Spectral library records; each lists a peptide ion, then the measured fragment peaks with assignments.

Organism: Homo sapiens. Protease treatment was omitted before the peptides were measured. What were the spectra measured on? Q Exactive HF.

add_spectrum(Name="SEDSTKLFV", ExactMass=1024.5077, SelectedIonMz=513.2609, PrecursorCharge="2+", ions=[
    (102.055, 78, "imm(E)"),
    (118.087, 185, "y1"),
    (120.081, 376, "imm(F)"),
    (126.055, 74),
    (129.103, 471),
    (132.102, 68),
    (136.076, 130),
    (154.050, 85),
    (171.077, 146),
    (173.093, 132),
    (178.151, 175),
    (189.088, 998, "a2"),
    (201.088, 122),
    (217.083, 633, "b2"),
    (226.156, 62),
    (230.151, 86, "int(TK)"),
    (233.166, 67),
    (243.135, 47),
    (265.156, 180, "y2"),
    (314.099, 42, "b3-18"),
    (332.110, 153, "b3"),
    (414.200, 52),
    (424.415, 45),
    (430.268, 108, "int(STKL)"),
    (432.211, 102, "int(DSTK)"),
    (440.726, 45),
    (445.027, 44),
    (451.044, 43),
    (458.040, 57),
    (494.229, 43),
    (502.180, 55, "b5-18"),
    (506.335, 69, "y4"),
    (527.284, 153),
    (545.295, 396),
    (563.321, 75),
    (566.986, 58),
    (577.336, 84),
    (588.340, 45),
    (592.584, 45),
    (607.384, 165, "y5"),
    (648.286, 92, "b6"),
    (661.398, 73),
    (664.369, 110),
    (669.358, 58),
    (692.364, 383),
    (694.416, 268, "y6"),
    (696.432, 66),
    (733.374, 51, "a7"),
    (743.360, 152, "b7-18"),
    (761.371, 454, "b7"),
    (764.401, 130),
    (777.484, 36),
    (779.525, 37),
    (791.062, 36),
    (791.435, 74, "y7-18"),
    (803.398, 54),
    (809.443, 999, "y7"),
    (824.462, 131),
    (890.425, 39, "b8-18"),
    (890.458, 47),
    (895.454, 38),
    (907.213, 55),
    (908.439, 354, "b8"),
    (920.476, 42, "y8-18")
])
Conf.: 99%

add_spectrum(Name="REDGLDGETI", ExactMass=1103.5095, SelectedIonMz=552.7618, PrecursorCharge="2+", ions=[
    (101.071, 41),
    (102.055, 69, "imm(E)"),
    (106.050, 44),
    (110.071, 38),
    (120.081, 39),
    (129.102, 588),
    (130.050, 38),
    (132.102, 110, "y1"),
    (136.076, 72),
    (147.102, 34),
    (169.134, 36),
    (173.129, 148),
    (178.153, 100),
    (187.072, 72, "int(GE)"),
    (187.144, 38),
    (200.139, 37),
    (201.124, 84),
    (213.087, 39),
    (215.139, 49, "y2-18"),
    (223.118, 32),
    (226.119, 33),
    (226.155, 62),
    (233.150, 303, "y2"),
    (240.135, 47),
    (243.134, 34),
    (277.159, 36),
    (318.145, 38),
    (339.178, 31),
    (356.205, 34),
    (401.178, 46, "b3"),
    (424.267, 117),
    (449.293, 39),
    (452.262, 63),
    (458.201, 40, "b4"),
    (485.294, 31),
    (525.770, 45),
    (534.753, 42),
    (558.154, 36),
    (571.284, 95, "b5"),
    (592.492, 45),
    (596.995, 42),
    (597.871, 56),
    (610.332, 62),
    (626.559, 38),
    (639.354, 33),
    (686.312, 256, "b6"),
    (691.238, 37),
    (723.509, 32),
    (743.334, 226, "b7"),
    (765.463, 31),
    (771.448, 162),
    (844.381, 155, "a8"),
    (870.517, 66),
    (872.377, 999, "b8"),
    (902.128, 35),
    (929.400, 54),
    (945.430, 52, "a9"),
    (955.413, 182, "b9-18"),
    (973.424, 501, "b9"),
    (1040.501, 99),
    (1086.508, 327),
    (1104.560, 122),
    (1104.654, 314),
    (1573.890, 58)
])
Conf.: 99%